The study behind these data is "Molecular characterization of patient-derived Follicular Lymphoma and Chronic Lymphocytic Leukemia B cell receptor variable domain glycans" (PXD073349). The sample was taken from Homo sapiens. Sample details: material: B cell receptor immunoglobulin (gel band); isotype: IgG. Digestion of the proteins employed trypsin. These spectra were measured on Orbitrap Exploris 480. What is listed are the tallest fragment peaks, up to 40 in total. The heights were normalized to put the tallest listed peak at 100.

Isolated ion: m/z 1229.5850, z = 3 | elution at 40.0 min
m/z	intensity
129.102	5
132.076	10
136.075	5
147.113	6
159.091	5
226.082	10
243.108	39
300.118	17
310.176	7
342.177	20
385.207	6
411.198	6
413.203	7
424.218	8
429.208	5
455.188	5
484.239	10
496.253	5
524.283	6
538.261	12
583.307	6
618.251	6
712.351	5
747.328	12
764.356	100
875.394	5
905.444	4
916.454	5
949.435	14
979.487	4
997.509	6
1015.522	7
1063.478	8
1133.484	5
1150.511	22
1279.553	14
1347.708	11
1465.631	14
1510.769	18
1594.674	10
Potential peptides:
- NQVSLTC(+57.02)LVKGFYPSDIAVEWESNGQPENNYK: very high
Elemental formula: C163H244N42O54S
Bond coverage: 20 of 31
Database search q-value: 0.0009
Neutral mass: 3685.733 Da
Order taken from the database: N1-Q2, L5-L8, K10-F12, P14-D16, I17-A18, G25-Q26, P27-E28
Matched peaks: y6 = 764.356; b2 = 243.108; y10 = 1150.511; b3 = 342.177; b13 = 1510.769; PSD internal = 300.118; y8 = 949.435; y11 = 1279.553; y12 = 1465.631; y4 = 538.261; y6-NH3 = 747.328; b12 = 1347.708; PSDIA internal = 484.239; b2-NH3 = 226.082; y13 = 1594.674; y9 = 1063.478; y3 = 424.218; b9 = 1015.522; y2 = 310.176; PSDI internal = 413.203; PSDIAV internal = 583.307; b18^2+ = 997.509; y1 = 147.113; PENNY internal = 618.251; b5-H2O = 524.283; b4-H2O = 411.198; W immonium = 159.091; y7-NH3 = 875.394; b4 = 429.208; PENN internal = 455.188; y1-H2O = 129.102; Y immonium = 136.075; KGFY internal = 496.253; y10-NH3 = 1133.484; b8 = 916.454; b16^2+ = 905.444